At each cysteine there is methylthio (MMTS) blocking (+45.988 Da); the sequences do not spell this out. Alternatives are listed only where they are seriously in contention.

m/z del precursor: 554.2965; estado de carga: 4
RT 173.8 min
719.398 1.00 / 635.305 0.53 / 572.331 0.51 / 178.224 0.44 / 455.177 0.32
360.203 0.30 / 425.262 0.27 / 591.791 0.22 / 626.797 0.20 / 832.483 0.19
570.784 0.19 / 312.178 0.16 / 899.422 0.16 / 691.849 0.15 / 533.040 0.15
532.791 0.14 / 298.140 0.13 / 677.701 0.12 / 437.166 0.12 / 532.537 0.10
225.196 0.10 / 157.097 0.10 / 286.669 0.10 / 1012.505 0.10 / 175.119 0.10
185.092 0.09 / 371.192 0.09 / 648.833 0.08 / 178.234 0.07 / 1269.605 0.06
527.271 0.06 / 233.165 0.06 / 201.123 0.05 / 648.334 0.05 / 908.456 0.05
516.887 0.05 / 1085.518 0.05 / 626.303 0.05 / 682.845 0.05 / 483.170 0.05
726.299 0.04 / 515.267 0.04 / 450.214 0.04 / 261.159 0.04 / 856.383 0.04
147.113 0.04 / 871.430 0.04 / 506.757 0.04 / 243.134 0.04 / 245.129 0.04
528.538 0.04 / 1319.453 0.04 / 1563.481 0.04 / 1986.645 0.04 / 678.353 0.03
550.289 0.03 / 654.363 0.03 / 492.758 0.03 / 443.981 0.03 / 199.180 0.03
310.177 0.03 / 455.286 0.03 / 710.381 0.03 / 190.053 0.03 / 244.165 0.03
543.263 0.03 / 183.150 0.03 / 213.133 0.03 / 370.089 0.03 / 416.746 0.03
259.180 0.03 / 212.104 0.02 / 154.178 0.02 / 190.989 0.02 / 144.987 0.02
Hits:
1. SPNTDREVLQELIFFLHR [secure]
Modifications: none; Molecular formula: C100H156N28O29; Mass error: -1.1 ppm; Matched intensity: 64%; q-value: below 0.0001; Organism: Mus musculus
Peak annotations:
157.097 a2
175.119 y1
185.092 b2
212.104 int PN
213.133 y3++
233.165 int IF-CO
243.134 int EL
261.159 int IF
286.669 y4++
312.178 y2
360.203 y5++
371.192 int LQE
416.746 y6++
425.262 y3
450.214 b8++
506.757 b9++
532.537 y17++++
532.791 y17++++ isotope
533.040 y17++++ 2nd isotope
570.784 b10++
572.331 y4
626.303 b11-H2O++
626.797 b11-NH3++
635.305 b11++
682.845 b12-H2O++
691.849 b12++
719.398 y5
832.483 y6
871.430 a8
899.422 b8
1012.505 b9
1269.605 b11

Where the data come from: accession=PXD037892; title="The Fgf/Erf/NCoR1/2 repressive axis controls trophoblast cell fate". Sample species: Mus musculus. The enzyme used for digestion was trypsin. For these spectra the fragmentation method was HCD.